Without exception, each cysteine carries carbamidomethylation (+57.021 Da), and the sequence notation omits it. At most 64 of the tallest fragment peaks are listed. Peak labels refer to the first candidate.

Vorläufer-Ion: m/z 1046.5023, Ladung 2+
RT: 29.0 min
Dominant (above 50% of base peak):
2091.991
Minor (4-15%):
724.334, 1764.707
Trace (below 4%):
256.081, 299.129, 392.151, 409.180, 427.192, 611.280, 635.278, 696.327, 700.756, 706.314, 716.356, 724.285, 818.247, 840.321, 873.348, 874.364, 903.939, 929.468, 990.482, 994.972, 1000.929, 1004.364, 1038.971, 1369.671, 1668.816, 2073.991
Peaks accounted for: b4 (299.129), b5-H2O (409.180), b5 (427.192), a8 (696.327), b8-H2O (706.314), y6 (716.356), b8 (724.334), parent (2091.991)
Top hit: GGPSQPAEPALDGAQPDIERS (about even)
Observed mass: 2090.990 Da

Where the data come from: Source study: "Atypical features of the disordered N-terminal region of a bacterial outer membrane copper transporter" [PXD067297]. Species of origin: Caulobacter vibrioides NA1000. Experimental condition: strain: NA1000; medium: PYE. Digestion enzyme: trypsin. The experiment used timsTOF Pro as its mass spectrometer.